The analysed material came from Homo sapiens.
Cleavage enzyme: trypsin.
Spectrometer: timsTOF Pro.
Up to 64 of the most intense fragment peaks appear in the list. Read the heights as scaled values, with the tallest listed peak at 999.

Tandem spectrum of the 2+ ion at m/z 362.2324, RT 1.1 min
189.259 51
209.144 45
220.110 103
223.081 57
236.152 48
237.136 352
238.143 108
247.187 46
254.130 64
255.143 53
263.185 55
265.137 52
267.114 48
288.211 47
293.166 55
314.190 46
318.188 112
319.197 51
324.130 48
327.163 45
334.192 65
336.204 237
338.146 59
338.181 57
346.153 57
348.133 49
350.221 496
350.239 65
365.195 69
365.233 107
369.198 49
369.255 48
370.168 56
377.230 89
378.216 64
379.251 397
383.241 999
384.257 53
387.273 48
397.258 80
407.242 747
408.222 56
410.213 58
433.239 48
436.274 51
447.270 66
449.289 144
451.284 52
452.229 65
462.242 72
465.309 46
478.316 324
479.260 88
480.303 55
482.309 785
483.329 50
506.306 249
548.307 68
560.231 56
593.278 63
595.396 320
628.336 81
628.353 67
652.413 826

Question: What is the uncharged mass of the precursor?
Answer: The m/z less the proton mass (1.00728), all multiplied by 2, is 722.450 Da.

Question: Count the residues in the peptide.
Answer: A total of 7 residues.

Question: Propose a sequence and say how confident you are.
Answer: AGLVHVK
Confidence in the match: strong
Other candidates: none in contention

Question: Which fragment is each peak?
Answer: 336.204 internal VHV | 350.221 internal LVH | 383.241 y3 | 407.242 internal GLVH | 449.289 internal LVHV | 482.309 y4 | 595.396 y5 | 652.413 y6

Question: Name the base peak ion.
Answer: The peak at m/z 383.241 is the ion y3, which here means the last 3 residues (HVK), charge 1+.

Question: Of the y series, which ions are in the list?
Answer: y3, y4, y5 and y6.

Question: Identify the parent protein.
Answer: Lambda-crystallin homolog (CRYL1, Q9Y2S2), residues 133 to 139.

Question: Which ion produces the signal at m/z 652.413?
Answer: m/z 652.413 corresponds to y6, i.e. the last 6 residues (GLVHVK), charge 1+.